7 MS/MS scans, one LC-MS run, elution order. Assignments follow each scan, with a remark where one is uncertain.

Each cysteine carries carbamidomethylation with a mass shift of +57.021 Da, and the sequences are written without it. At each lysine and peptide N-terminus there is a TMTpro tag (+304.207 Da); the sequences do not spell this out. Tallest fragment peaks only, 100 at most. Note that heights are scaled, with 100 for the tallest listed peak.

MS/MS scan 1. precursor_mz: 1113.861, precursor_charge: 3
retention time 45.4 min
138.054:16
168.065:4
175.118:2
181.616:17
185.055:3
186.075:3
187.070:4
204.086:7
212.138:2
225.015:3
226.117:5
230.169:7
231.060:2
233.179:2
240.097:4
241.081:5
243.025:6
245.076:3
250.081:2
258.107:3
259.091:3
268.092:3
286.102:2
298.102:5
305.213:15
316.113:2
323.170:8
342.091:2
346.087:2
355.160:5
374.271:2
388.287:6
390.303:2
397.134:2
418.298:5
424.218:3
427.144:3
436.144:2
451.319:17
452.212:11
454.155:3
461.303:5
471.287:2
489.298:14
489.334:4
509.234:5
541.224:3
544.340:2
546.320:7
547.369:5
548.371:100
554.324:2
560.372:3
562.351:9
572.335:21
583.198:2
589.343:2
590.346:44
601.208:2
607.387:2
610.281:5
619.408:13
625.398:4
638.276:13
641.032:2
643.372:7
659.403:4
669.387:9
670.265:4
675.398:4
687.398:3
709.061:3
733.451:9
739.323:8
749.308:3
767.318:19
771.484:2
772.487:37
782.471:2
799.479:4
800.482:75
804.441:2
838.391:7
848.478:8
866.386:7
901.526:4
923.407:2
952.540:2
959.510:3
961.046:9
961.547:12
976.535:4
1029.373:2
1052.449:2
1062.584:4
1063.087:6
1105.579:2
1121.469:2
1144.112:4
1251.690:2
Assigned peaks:
* 451.319 = y1
* 548.371 = y2
* 619.408 = y3
* 733.451 = y4
* 848.478 = y5
* 976.535 = y6
* 1105.579 = y7
* 489.298 = b2
* 590.346 = b3
* 687.398 = b4
* 800.482 = b5
* 1251.690 = b9
* 959.510 = y6-NH3
* 471.287 = b2-H2O
* 572.335 = b3-H2O
* 669.387 = b4-H2O
* 782.471 = b5-H2O
* 374.271 = a1
* 461.303 = a2
* 562.351 = a3
* 659.403 = a4
* 772.487 = a5
* 187.070 = int(EG)
* 226.117 = int(PQ)
* 240.097 = int(QE-H2O)
* 241.081 = int(EE-H2O)
* 258.107 = int(QE)
* 259.091 = int(EE)
* 298.102 = int(EGE-H2O)
* 316.113 = int(EGE)
* 323.170 = int(PPQ)
* 355.160 = int(PQE)
* 452.212 = int(PPQE)
* 509.234 = int(PPQEG)
* 541.224 = int(PQEGE)
* 638.276 = int(PPQEGE)
* 670.265 = int(PQEGEE)
* 305.213 = tag ion
Peptide candidates:
* PSTPIPPQEGEEVGES(ph)SEEQDNAPK (uncertain, 55%)
* PSTPIPPQEGEEVGESS(ph)EEQDNAPK (uncertain, 45%)
Protein match: Tight junction protein 2 (TJP2, Q9UDY2)
Neutral mass: 3338.561 Da

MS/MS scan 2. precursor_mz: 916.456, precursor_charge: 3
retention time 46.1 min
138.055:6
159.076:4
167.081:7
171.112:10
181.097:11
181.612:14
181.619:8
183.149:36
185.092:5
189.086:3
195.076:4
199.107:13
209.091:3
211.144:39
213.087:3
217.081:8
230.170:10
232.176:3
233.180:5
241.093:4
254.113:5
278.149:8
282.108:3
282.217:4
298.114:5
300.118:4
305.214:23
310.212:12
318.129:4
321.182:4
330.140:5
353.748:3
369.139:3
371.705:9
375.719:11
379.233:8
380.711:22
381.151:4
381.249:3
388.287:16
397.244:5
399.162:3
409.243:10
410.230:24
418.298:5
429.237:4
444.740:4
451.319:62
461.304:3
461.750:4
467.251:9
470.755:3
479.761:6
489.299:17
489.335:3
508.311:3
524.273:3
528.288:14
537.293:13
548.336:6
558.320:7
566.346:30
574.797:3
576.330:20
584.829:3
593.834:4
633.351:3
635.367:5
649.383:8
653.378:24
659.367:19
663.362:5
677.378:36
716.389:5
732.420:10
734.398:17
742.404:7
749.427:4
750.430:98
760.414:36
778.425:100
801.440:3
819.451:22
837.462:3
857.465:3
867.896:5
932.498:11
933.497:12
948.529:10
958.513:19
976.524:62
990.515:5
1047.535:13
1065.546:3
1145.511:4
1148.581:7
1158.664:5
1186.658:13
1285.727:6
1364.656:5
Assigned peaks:
* 451.319 = y1
* 566.346 = y2
* 653.378 = y3
* 750.430 = y4
* 375.719 = y4++
* 1145.511 = y8
* 489.299 = b2
* 576.330 = b3
* 677.378 = b4
* 778.425 = b5
* 976.524 = b7
* 1186.658 = b9
* 1285.727 = b10
* 635.367 = y3-H2O
* 732.420 = y4-H2O
* 819.451 = y5-H3PO4
* 410.230 = y5-H3PO4++
* 933.497 = y6-H3PO4
* 467.251 = y6-H3PO4++
* 990.515 = y7-H3PO4
* 1047.535 = y8-H3PO4
* 524.273 = y8-H3PO4++
* 1148.581 = y9-H3PO4
* 574.797 = y9-H3PO4++
* 1364.656 = y11-H3PO4
* 558.320 = b3-H2O
* 659.367 = b4-H2O
* 760.414 = b5-H2O
* 857.465 = b6-H2O
* 958.513 = b7-H2O
* 461.304 = a2
* 548.336 = a3
* 649.383 = a4
* 948.529 = a7
* 1158.664 = a9
* 159.076 = int(TG)
* 167.081 = int(PS-H2O)
* 171.112 = int(TP-CO)
* 181.097 = int(TP-H2O)
* 183.149 = int(PL-CO)
* 185.092 = int(PS)
* 189.086 = int(ST)
* 199.107 = int(TP)
* 211.144 = int(PL)
* 217.081 = int(SE)
* 282.108 = int(PSD-H2O)
* 300.118 = int(PSD)
* 310.212 = int(PLV)
* 318.129 = int(SET)
* 330.140 = int(TGGN)
* 397.244 = int(PLVS)
* 409.243 = int(PTPL)
* 429.237 = int(LVSE)
* 508.311 = int(PTPLV)
* 305.214 = tag ion
Peptide candidates:
* PSSTTPTPLVSETGGNS(ph)PSDK (secure, 99%)
Protein match: Glutamine and serine-rich protein 1 (QSER1, Q2KHR3)
Neutral mass: 2746.346 Da

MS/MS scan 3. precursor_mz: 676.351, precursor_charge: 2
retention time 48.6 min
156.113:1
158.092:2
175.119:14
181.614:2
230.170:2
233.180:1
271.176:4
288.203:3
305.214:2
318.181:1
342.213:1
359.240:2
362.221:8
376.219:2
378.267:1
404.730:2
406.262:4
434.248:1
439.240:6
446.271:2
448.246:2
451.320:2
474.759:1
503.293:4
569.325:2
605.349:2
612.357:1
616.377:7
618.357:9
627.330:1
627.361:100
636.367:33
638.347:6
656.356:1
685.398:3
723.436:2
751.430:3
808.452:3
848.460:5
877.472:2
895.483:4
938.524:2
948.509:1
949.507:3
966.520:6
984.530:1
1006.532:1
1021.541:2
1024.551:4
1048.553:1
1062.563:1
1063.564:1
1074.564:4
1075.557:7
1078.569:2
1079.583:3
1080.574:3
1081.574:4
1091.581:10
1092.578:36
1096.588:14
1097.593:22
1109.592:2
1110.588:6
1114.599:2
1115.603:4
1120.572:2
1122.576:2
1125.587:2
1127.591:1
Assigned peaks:
* 175.119 = y1
* 288.203 = y2
* 359.240 = y3
* 446.271 = y4
* 503.293 = y5
* 616.377 = y6
* 406.262 = b1
* 569.325 = b2
* 158.092 = y1-NH3
* 271.176 = y2-NH3
* 342.213 = y3-NH3
* 685.398 = y7-H3PO4
* 848.460 = y8-H3PO4
* 638.347 = b3-H3PO4
* 751.430 = b4-H3PO4
* 808.452 = b5-H3PO4
* 895.483 = b6-H3PO4
* 966.520 = b7-H3PO4
* 378.267 = a1
* 627.361 = prec-H3PO4++
* 305.214 = tag ion
Peptide candidates:
* TYS(ph)LGSALR (secure, 99%)
Protein match: Vimentin (VIM, P08670)
Neutral mass: 1350.687 Da

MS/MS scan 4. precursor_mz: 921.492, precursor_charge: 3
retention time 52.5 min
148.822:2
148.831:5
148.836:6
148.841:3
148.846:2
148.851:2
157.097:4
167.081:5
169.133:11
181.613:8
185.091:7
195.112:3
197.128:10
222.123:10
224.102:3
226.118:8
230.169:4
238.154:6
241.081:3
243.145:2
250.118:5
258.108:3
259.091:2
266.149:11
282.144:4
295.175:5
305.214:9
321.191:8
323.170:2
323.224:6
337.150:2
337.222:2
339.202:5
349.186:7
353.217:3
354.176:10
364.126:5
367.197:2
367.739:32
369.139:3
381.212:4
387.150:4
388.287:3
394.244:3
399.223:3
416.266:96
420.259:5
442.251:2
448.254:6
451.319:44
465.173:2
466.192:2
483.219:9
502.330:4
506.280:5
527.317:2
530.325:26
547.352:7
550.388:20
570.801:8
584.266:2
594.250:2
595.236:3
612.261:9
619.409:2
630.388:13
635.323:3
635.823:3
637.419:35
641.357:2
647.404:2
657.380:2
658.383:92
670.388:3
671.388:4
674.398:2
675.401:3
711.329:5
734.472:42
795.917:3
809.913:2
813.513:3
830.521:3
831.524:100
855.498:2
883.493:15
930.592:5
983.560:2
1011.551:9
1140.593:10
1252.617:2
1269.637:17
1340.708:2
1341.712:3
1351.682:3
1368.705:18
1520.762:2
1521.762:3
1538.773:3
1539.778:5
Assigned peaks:
* 451.319 = y1
* 550.388 = y2
* 637.419 = y3
* 734.472 = y4
* 367.739 = y4++
* 831.524 = y5
* 416.266 = y5++
* 930.592 = y6
* 530.325 = b2
* 658.383 = b3
* 883.493 = b5
* 1011.551 = b6
* 1140.593 = b7
* 1269.637 = b8
* 1368.705 = b9
* 619.409 = y3-H2O
* 813.513 = y5-H2O
* 641.357 = b3-NH3
* 1252.617 = b8-NH3
* 1351.682 = b9-NH3
* 1538.773 = b11-H3PO4
* 502.330 = a2
* 630.388 = a3
* 855.498 = a5
* 983.560 = a6
* 1340.708 = a9
* 157.097 = int(PS-CO)
* 167.081 = int(PS-H2O)
* 169.133 = int(PV-CO)
* 185.091 = int(PS)
* 195.112 = int(PP)
* 197.128 = int(PV)
* 226.118 = int(QP)
* 241.081 = int(EE-H2O)
* 258.108 = int(QE)
* 259.091 = int(EE)
* 282.144 = int(PPS)
* 354.176 = int(QQP)
* 364.126 = int(S(ph)PV)
* 369.139 = int(QEE-H2O)
* 381.212 = int(VPPS)
* 387.150 = int(QEE)
* 465.173 = int(VTS(ph)P)
* 483.219 = int(PQQE)
* 612.261 = int(PQQEE)
* 711.329 = int(PQQEEV)
* 305.214 = tag ion
* 1341.712 = a9 iso1
* 1539.778 = b11-H3PO4 iso1
Peptide candidates:
* PQQPQQEEVTS(ph)PVVPPSVK (probable, 90%)
* PQQPQQEEVT(ph)SPVVPPSVK (outside chance, 10%)
Protein match: Nuclear receptor-binding protein (NRBP1, Q9UHY1)
Neutral mass: 2761.454 Da

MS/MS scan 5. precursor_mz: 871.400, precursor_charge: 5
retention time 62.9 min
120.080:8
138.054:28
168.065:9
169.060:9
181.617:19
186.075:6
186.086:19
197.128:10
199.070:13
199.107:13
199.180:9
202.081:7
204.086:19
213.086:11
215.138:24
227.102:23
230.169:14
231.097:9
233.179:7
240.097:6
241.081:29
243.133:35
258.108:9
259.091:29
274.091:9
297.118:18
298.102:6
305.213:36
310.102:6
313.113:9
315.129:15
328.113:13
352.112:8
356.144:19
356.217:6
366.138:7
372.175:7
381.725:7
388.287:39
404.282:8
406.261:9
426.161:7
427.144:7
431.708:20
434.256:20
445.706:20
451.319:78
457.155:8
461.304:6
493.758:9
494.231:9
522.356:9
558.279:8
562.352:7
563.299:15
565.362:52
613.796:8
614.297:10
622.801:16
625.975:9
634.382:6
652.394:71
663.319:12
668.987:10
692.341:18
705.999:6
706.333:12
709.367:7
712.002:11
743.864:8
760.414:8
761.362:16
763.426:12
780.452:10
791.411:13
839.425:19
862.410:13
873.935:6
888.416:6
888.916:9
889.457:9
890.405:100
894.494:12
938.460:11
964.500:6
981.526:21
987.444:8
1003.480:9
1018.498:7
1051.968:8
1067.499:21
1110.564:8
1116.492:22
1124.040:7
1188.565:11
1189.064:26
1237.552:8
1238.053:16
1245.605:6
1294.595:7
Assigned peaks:
* 451.319 = y1
* 565.362 = y2
* 652.394 = y3
* 780.452 = y4
* 894.494 = y5
* 981.526 = y6
* 1110.564 = y7
* 434.256 = b1
* 563.299 = b2
* 692.341 = b3
* 888.416 = b9++
* 634.382 = y3-H2O
* 763.426 = y4-NH3
* 381.725 = y4-H2O++
* 964.500 = y6-NH3
* 761.362 = b4-H3PO4
* 890.405 = b5-H3PO4
* 1116.492 = b7-H3PO4
* 839.425 = b9-H3PO4++
* 1051.968 = b12-H3PO4++
* 1237.552 = b15-H3PO4++
* 406.261 = a1
* 297.118 = int(EGQ-H2O)
* 315.129 = int(EGQ)
* 356.144 = int(EPE)
* 356.217 = int(IEI)
* 372.175 = int(EEI)
* 305.213 = tag ion
* 888.916 = b9++ iso1
* 1238.053 = b15-H3PO4++ iso1
Peptide candidates:
* EEES(ph)EPEEKS(ph)EEEIEIIEGQEESNQSNK at M+2 (probable, 95%)
Protein match: Calmegin (CLGN, O14967)
Neutral mass: 4351.964 Da (M+2 peak)

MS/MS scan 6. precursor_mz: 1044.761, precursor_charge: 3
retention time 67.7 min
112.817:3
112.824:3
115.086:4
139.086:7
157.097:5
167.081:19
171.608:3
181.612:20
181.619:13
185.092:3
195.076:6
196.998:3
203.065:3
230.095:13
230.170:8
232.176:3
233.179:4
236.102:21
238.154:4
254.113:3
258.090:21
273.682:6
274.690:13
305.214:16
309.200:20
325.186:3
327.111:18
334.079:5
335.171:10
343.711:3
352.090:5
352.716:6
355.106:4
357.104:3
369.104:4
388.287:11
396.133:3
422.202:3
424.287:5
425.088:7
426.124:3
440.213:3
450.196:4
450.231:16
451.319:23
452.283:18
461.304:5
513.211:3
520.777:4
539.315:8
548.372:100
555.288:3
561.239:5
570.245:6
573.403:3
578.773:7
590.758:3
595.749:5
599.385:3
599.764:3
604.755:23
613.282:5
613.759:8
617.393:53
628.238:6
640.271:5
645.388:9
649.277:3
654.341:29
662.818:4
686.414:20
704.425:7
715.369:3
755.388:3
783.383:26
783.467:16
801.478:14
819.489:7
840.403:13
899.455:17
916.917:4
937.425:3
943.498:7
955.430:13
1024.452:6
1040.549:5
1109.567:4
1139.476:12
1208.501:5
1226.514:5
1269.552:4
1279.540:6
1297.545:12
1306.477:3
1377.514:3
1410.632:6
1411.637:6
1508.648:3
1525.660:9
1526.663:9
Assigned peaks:
* 451.319 = y1
* 548.372 = y2
* 274.690 = y2++
* 715.369 = y3
* 899.455 = y5
* 450.231 = y5++
* 578.773 = y7++
* 452.283 = b1
* 539.315 = b2
* 654.341 = b3
* 783.383 = b4
* 840.403 = b5
* 955.430 = b6
* 617.393 = y3-H3PO4
* 309.200 = y3-H3PO4++
* 704.425 = y4-H3PO4
* 352.716 = y4-H3PO4++
* 801.478 = y5-H3PO4
* 613.282 = y8-H3PO4++
* 662.818 = y9-H3PO4++
* 937.425 = b6-H2O
* 1024.452 = b7-H3PO4
* 1139.476 = b8-H3PO4
* 1226.514 = b9-H3PO4
* 1306.477 = b9-H2O
* 1297.545 = b10-H3PO4
* 1377.514 = b10-H2O
* 1410.632 = b11-H3PO4
* 1525.660 = b12-H3PO4
* 424.287 = a1
* 755.388 = a4
* 157.097 = int(PS-CO)
* 167.081 = int(PS-H2O)
* 185.092 = int(PS)
* 203.065 = int(SD)
* 230.095 = int(PC-CO)
* 258.090 = int(PC)
* 334.079 = int(PSS(ph)-H2O)
* 352.090 = int(PSS(ph))
* 425.088 = int(S(ph)PC)
* 305.214 = tag ion
* 1411.637 = b11-H3PO4 iso1
* 1526.663 = b12-H3PO4 iso1
Peptide candidates:
* FSDEGDS(ph)DSALDSVS(ph)PCPSS(ph)PK (probable, 95%)
Protein match: Rho GTPase-activating protein 7 (DLC1, Q96QB1)
Neutral mass: 3131.261 Da

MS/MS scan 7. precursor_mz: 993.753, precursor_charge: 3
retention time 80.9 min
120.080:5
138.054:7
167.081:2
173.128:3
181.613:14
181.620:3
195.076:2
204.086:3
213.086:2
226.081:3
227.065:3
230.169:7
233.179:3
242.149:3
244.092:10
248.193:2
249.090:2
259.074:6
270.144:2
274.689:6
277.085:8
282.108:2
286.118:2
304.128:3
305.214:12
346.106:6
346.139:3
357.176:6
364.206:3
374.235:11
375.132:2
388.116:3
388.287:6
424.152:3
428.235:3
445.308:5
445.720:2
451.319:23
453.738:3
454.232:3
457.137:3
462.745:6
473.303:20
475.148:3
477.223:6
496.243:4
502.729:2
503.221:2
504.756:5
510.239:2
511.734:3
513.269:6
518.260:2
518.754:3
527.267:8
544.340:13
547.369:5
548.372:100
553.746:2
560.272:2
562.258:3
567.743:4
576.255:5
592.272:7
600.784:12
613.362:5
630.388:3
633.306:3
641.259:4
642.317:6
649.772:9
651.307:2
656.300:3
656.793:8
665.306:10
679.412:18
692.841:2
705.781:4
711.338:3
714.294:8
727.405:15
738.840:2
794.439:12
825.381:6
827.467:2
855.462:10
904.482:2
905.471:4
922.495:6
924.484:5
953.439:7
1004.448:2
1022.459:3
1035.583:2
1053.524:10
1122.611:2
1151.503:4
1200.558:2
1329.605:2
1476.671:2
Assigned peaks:
* 451.319 = y1
* 548.372 = y2
* 274.689 = y2++
* 679.412 = y3
* 794.439 = y4
* 922.495 = y5
* 1035.583 = y6
* 1122.611 = y7
* 642.317 = b3
* 904.482 = y5-H2O
* 905.471 = y5-NH3
* 473.303 = b2-H3PO4
* 544.340 = b3-H3PO4
* 711.338 = b4-H3PO4
* 825.381 = b5-H3PO4
* 953.439 = b6-H3PO4
* 357.176 = int(LQD)
* 375.132 = int(QDM)
* 424.152 = int(M(ox)EF)
* 120.080 = F immonium
* 305.214 = tag ion
Peptide candidates:
* S(ph)VAS(ph)NQS(ph)EM(ox)EFSSLQDMPK (uncertain, 50%)
* S(ph)VAS(ph)NQSEM(ox)EFS(ph)SLQDMPK (uncertain, 45%)
Protein match: Cell cycle and apoptosis regulator protein 2 (CCAR2, Q8N163)
Neutral mass: 2978.237 Da

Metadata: Material from Homo sapiens was analysed. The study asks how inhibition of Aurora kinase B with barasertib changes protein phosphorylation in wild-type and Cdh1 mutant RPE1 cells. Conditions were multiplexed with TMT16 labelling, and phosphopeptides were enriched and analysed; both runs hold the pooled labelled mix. Urea lysis, reduction/alkylation, LysC/trypsin digestion, TMT16 labelling, pooling, Fe-NTA phosphopeptide enrichment, StageTip desalting; hrMS2 on Orbitrap Eclipse (flow-through fractionated by basic reverse phase for RTS-SPS-MS3). Sample conditions: strain: RPE1; material: cells; tmt mix: wild type and Cdh1 mutant, barasertib and untreated. Digestion enzyme: trypsin. Acquisition: HCD on Orbitrap Eclipse.